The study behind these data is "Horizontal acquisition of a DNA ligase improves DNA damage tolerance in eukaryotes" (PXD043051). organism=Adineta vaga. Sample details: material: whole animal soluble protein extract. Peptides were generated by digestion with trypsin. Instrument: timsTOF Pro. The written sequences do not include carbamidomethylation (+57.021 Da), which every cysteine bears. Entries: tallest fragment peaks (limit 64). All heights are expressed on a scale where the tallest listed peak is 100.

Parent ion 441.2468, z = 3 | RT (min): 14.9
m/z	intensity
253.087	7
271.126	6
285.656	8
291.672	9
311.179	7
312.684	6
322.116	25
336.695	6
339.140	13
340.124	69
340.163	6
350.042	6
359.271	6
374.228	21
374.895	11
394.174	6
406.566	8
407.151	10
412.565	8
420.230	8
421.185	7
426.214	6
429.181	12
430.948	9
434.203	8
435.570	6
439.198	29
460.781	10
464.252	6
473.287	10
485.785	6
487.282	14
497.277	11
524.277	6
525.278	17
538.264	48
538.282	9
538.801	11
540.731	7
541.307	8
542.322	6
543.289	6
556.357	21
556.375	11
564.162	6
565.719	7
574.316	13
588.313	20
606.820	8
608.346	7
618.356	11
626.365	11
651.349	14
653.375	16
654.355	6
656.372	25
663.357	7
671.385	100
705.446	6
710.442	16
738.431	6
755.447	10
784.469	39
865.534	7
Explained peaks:
y(5): 556.357
y(6) +N[Deamidated]: 671.385
y(7) +L: 784.469
b(3) +SDH: 340.124
b(4) +V: 439.198
b(5) +V: 538.264
b(6) +L: 651.349
b(11)++: 588.313
y(6)-NH3: 654.355
b(3)-H2O: 322.116
b(4)-H2O: 421.185
prec-NH3+++: 435.570
Plausible peptides:
1) SDHVVLN[Deamidated]GRPVK [0.98]
PTMs: deamidation on N7 | Chemical formula: C57H96N18O18 | Monoisotopic mass: 1320.7150 Da | Precursor error: +2.7 ppm | Cleavages seen: 6 of 11 | From protein: Eukaryotic translation initiation factor 5A (EDS130_LOCUS34320, A0A815ITX7) | Position in protein: 36-47 | Neutral mass: 1320.719 Da | Stretches of unproven order: S1-H3, G8-V11